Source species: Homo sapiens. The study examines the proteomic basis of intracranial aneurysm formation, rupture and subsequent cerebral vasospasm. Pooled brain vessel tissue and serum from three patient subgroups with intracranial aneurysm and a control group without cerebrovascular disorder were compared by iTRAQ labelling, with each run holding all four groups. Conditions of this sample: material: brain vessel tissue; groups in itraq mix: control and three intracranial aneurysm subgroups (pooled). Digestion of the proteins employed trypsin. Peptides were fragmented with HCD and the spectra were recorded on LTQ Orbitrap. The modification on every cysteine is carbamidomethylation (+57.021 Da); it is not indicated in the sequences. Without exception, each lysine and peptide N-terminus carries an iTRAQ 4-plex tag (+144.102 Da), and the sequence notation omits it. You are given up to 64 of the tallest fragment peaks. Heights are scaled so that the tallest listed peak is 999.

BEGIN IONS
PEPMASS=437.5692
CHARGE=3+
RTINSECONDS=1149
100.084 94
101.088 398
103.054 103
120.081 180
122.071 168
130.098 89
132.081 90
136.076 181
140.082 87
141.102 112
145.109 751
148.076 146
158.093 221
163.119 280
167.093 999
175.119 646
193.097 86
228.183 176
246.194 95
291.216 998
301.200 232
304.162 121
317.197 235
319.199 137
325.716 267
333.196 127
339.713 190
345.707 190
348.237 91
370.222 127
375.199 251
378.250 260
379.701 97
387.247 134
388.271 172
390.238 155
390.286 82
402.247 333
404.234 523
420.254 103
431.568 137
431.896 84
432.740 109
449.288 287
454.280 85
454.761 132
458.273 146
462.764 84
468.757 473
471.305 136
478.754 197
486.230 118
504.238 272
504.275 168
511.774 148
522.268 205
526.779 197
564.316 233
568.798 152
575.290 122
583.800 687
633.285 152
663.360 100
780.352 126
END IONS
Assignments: y1 +R at 175.119 | y2 +E at 304.162 | y3 +A at 375.199 | y4 +E at 504.238 | y5 +E at 633.285 | y6 +F at 780.352 | y7^2 +K at 526.779 | b3^2 +NKF at 339.713 | b4^2 +E at 404.234 | b5^2 +E at 468.757 | b6^2 +A at 504.275 | b7^2 +E at 568.798 | y1-NH3 at 158.093 | y4-H2O at 486.230 | p-H2O^3 at 431.568 | p-NH3^3 at 431.896 | immonium F at 120.081 | whole tag at 145.109
Top hit: NKFEEAER
Certainty: very high, 99%
Formula: C51[13C]6H91N15[15N]2O18 | Theoretical neutral mass: 1309.6870 Da | Error: -0.9 ppm | Explained intensity: 33% | Stretches of unproven order: none